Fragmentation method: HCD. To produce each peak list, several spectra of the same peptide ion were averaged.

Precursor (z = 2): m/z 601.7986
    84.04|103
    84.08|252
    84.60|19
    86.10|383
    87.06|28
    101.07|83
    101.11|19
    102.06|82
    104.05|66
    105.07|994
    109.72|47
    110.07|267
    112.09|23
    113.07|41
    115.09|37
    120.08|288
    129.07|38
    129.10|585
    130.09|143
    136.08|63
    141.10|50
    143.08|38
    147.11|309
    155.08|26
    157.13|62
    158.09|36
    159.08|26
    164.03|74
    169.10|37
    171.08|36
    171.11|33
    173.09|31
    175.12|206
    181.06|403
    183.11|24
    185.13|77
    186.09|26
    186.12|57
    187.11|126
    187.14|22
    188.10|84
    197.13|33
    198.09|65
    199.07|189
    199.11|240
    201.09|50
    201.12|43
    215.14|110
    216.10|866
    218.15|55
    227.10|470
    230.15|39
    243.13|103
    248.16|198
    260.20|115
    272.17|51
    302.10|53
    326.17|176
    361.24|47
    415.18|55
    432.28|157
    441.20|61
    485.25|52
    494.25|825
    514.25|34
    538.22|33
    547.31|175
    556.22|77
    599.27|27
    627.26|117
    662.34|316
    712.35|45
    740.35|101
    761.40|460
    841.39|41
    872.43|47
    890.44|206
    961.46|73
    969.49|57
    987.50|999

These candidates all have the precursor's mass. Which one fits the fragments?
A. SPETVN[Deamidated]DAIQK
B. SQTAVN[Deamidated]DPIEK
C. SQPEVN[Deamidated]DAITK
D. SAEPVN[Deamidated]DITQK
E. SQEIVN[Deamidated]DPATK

SQPEVN[Deamidated]DAITK, option C. Matched b and y fragment ions: 3 for A, 4 for B, 11 for C, 3 for D and 5 for E.

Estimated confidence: near certain, 99%
What each peak is: E-18 immonium = 84.04 | K-17 immonium = 84.08 | L/I immonium = 86.10 | Q immonium = 101.07 | K immonium = 101.11 | E immonium = 102.06 | y(1)-18 = 129.10 | y(1)-17 = 130.09 | y(1) = 147.11 | internal AI-28 = 157.13 | internal AI = 185.13 | internal IT-28 = 187.14 | a(2) = 188.10 | internal IT-18 = 197.13 | b(2)-18 = 198.09 | b(2)-17 = 199.07 | internal PE-28 = 199.11 | internal IT = 215.14 | b(2) = 216.10 | internal PE = 227.10 | y(2)-18 = 230.15 | y(2) = 248.16 | internal N[Deamidated]DA = 302.10 | internal PEV = 326.17 | y(3) = 361.24 | internal N[Deamidated]DAI = 415.18 | y(4) = 432.28 | internal PEVN[Deamidated] = 441.20 | y(9)-18(2+) = 485.25 | y(9)(2+) = 494.25 | y(5) = 547.31 | internal PEVN[Deamidated]D = 556.22 | internal PEVN[Deamidated]DA = 627.26 | y(6) = 662.34 | y(7) = 761.40 | y(8)-18 = 872.43 | y(8) = 890.44 | y(9)-18 = 969.49 | y(9) = 987.50